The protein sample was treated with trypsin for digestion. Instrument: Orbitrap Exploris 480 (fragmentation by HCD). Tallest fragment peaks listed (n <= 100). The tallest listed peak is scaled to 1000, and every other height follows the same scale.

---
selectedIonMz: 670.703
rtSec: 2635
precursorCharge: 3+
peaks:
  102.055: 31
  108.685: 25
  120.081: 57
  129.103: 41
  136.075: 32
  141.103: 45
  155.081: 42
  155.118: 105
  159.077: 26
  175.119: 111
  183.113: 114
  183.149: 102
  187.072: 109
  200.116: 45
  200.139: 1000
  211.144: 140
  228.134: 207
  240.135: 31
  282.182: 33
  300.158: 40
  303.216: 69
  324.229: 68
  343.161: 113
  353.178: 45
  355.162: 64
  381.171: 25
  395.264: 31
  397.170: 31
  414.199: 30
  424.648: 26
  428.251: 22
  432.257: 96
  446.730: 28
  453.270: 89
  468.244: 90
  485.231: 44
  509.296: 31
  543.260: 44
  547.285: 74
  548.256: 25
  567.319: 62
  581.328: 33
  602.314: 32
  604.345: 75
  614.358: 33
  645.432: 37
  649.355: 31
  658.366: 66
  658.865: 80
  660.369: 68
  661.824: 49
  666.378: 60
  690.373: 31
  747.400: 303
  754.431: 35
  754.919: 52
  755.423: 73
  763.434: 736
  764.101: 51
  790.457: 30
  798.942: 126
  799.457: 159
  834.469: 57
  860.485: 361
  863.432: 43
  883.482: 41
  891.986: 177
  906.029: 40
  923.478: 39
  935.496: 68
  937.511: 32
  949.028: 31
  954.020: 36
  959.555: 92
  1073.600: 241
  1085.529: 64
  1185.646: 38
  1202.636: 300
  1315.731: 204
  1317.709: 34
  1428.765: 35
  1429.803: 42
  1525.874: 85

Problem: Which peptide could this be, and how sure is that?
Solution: NIDAAPLLENVLSLDEKR (almost certain, 99%)

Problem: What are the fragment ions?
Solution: 175.12 (y1), 303.22 (y2), 432.26 (y3), 547.29 (y4), 660.37 (y5), 747.40 (y6), 860.49 (y7), 959.56 (y8), 1073.60 (y9), 1202.64 (y10), 1315.73 (y11), 658.37 (y11^2+), 1525.87 (y13), 763.43 (y13^2+), 834.47 (y15^2+), 891.99 (y16^2+), 228.13 (b2), 343.16 (b3), 414.20 (b4), 485.23 (b5), 649.36 (y11-18^2+), 754.43 (y13-18^2+), 754.92 (y13-17^2+), 883.48 (y16-17^2+), 397.17 (b4-17), 200.14 (a2), 159.08 (int. DA-28), 183.15 (int. PL-28), 187.07 (int. DA), 211.14 (int. PL), 240.14 (int. AAP), 282.18 (int. APL), 300.16 (int. IDA), 324.23 (int. PLL), 355.16 (int. DAAP), 395.26 (int. APLL), 453.27 (int. PLLE), 567.32 (int. PLLEN), 102.06 (E immonium), 658.87 (y11^2+ isotope), 755.42 (y13-17^2+ isotope)

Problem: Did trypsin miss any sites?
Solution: 1 skipped, after K17.